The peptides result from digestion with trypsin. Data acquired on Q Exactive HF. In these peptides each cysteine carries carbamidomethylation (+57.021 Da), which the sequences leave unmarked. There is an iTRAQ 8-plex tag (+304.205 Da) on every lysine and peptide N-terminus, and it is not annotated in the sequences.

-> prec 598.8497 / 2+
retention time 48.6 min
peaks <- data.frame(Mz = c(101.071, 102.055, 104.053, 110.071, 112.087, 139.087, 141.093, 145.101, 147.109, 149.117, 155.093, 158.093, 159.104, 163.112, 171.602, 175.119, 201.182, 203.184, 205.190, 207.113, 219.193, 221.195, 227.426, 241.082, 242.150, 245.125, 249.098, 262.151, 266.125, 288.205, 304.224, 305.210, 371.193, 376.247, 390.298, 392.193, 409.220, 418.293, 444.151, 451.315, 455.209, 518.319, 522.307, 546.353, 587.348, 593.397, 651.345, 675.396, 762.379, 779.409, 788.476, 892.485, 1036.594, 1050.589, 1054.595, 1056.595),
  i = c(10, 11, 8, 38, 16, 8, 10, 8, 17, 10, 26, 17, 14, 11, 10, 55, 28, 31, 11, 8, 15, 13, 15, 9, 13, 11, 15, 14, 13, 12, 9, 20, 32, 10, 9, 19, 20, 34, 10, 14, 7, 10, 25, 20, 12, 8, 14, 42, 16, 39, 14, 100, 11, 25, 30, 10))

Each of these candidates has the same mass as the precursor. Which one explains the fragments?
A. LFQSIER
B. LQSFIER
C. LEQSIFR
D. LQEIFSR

Which one? D, LQEIFSR. Matches (b and y ions) = 3 for A, 5 for B, 5 for C and 10 for D.

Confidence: probable, 95%
Fragment matches: imm(Q) = 101.07, imm(E) = 102.06, imm(R-NH3) = 112.09, y(1)-NH3 = 158.09, y(1) = 175.12, y(2)-NH3 = 245.13, y(2) = 262.15, cleaved tag = 305.21, internal QEI = 371.19, a(1) = 390.30, y(3)-NH3 = 392.19, y(3) = 409.22, b(1) = 418.29, y(4) = 522.31, b(2) = 546.35, y(5) = 651.35, b(3) = 675.40, y(6)-NH3 = 762.38, y(6) = 779.41, b(4) = 788.48